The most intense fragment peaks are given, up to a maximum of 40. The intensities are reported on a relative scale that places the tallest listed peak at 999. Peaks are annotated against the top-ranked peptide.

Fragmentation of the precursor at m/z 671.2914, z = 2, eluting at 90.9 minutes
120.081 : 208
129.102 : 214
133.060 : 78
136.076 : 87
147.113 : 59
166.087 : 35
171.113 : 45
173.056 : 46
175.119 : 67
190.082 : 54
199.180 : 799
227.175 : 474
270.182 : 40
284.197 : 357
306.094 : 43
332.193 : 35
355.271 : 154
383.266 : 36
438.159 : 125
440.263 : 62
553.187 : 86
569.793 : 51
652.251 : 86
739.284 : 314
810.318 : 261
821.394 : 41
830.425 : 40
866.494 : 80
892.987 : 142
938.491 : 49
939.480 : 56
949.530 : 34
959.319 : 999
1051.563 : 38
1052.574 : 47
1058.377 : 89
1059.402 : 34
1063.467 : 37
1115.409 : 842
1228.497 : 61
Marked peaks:
- internal LG, 171.113
- y1, 175.119
- a2, 199.180
- b2, 227.175
- internal LGV, 270.182
- b3, 284.197
- internal GVC[Methylthio], 306.094
- a4, 355.271
- b4, 383.266
- y3, 438.159
- y4, 553.187
- y5, 652.251
- y6, 739.284
- y7, 810.318
- y8, 959.319
- y9, 1058.377
- y10, 1115.409
- y11, 1228.497
Hits:
  LLGVC[Methylthio]ASVDNC[Methylthio]R [confident]
Mods: methylthio (MMTS) blocking on C5 and methylthio (MMTS) blocking on C11 | Molecular formula: C52H92N16O17S4 | Precursor mass error: -2.0 ppm | Intensity explained: 76% | Backbone bonds with an ion: 10 of 11 | Neutral mass: 1340.568 Da

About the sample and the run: The analysed material came from Rattus norvegicus. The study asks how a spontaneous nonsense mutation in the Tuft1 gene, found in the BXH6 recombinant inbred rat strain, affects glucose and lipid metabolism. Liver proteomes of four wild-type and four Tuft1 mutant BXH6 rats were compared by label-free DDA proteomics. Sample details: strain: BXH6 recombinant inbred; material: liver; genotype: wild type. Enzyme: trypsin. Instrument and fragmentation method: Orbitrap Exploris 480, HCD.